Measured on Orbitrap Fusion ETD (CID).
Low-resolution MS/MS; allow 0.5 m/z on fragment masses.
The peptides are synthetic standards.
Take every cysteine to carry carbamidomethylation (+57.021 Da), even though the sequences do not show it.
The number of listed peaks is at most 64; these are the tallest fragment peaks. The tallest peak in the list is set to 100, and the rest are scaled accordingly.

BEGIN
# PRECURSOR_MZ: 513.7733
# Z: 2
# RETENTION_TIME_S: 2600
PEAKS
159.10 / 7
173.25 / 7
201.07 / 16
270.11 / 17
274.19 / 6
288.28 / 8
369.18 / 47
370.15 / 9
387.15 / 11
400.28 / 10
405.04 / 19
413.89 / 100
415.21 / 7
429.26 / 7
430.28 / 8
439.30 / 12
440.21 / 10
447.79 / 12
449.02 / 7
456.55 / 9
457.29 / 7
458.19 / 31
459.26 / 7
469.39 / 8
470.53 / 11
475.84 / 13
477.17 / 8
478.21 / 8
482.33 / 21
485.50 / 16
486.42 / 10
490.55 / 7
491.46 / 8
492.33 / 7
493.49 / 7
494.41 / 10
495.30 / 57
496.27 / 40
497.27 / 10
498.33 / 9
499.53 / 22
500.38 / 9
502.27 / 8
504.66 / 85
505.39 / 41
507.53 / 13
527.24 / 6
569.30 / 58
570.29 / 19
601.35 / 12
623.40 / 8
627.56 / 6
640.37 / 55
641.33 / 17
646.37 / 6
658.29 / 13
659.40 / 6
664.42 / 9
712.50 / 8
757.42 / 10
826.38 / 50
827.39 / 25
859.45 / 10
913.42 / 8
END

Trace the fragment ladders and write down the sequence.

At charge 2+, a precursor m/z of 513.7733 gives a neutral mass of 1025.532 Da.

y ladder (C-terminus first), start = water + proton (19.018):
y 270.11: +251.09 = a gap that fits H + N (order open)
y 369.18: +99.07 = V
y 482.33: +113.15 = L/I
y 569.30: +86.97 = S
y 640.37: +71.07 = A
y 826.38: +186.01 = W
y 913.42: +87.04 = S
Last y -> MH+ (whole peptide): 113.12 = L/I

The b-ion series, read from the N-terminus, with a start of 1.007 (one proton):
b2 201.07: +200.06 = a gap that fits A + E, or L/I + S, or T + V (order open)
b3 387.15: +186.08 = W
b4 458.19: +71.04 = A
b6 658.29: +200.10 = a gap that fits A + E, or L/I + S, or T + V (order open)
b7 757.42: +99.13 = V
Whole peptide (MH+, less water) minus the last b ion: 251.11 = a gap that fits H + N (order open)

These steps get as far as LSWASLV(251.09 Da), leaving the gaps open. Leu and Ile weigh the same, so both are written L.

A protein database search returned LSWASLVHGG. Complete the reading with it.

251.09: HGG, 251.102 by calculation
The whole peptide comes to 1025.529 Da, against 1025.532 measured.

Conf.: near certain, 99%
Marked peaks:
270.11  y3 +HGG
369.18  y4 +V
482.33  y5 +L
569.30  y6 +S
640.37  y7 +A
826.38  y8 +W
413.89  y8++
913.42  y9 +S
457.29  y9++
201.07  b2 +LS
387.15  b3 +W
458.19  b4 +A
658.29  b6 +SL
757.42  b7 +V
527.24  b5-H2O
173.25  a2
430.28  a4
504.66  precursor-H2O++
159.10  immonium W
370.15  y4 13C
459.26  b4 13C
570.29  y6 13C
641.33  y7 13C
659.40  b6 13C
827.39  y8 13C